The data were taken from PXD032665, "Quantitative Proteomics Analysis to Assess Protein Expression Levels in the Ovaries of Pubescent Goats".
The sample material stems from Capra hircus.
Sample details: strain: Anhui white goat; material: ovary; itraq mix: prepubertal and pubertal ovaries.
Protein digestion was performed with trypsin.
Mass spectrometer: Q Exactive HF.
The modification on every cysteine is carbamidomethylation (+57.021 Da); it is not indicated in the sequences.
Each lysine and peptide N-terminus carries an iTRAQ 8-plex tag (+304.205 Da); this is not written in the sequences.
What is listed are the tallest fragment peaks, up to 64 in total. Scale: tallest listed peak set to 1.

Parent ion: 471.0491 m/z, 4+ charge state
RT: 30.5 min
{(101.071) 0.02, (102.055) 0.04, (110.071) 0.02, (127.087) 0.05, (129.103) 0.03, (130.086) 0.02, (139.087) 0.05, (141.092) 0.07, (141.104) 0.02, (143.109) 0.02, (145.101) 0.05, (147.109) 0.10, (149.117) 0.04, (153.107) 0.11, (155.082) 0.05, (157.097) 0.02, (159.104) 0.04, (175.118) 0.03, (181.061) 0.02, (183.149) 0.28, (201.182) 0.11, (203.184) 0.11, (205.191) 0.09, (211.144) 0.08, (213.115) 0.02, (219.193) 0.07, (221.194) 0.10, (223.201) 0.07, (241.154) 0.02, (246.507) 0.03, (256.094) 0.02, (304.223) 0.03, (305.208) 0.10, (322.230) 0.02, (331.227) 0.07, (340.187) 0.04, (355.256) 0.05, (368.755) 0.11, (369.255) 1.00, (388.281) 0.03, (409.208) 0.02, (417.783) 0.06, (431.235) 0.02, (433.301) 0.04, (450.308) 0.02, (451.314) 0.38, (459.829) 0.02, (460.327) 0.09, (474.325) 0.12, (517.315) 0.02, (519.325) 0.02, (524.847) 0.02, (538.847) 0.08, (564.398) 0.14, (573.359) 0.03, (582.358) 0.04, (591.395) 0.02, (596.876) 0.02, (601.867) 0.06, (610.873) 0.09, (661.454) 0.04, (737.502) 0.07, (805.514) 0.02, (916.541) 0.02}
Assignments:
451.314  y1+
564.398  y2+
661.454  y3+
331.227  y3++
805.514  y5+
737.502  b1+
369.255  b1++
417.783  b2++
474.325  b3++
538.847  b4++
582.358  b5++
610.873  b6++
433.301  y1-H2O+
916.541  y6-H2O+
573.359  b5-H2O++
601.867  b6-H2O++
127.087  internal-GP-CO
155.082  internal-GP
183.149  internal-PI-CO
211.144  internal-PI
340.187  internal-PIE
102.055  imm E
305.208  intact tag
First choice: KPIESGPLK [0.99]
Mods: only the fixed ones | Monoisotopic mass: 1880.1863 Da | Intensity explained: 62% | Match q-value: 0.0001 | Measured neutral mass: 1880.167 Da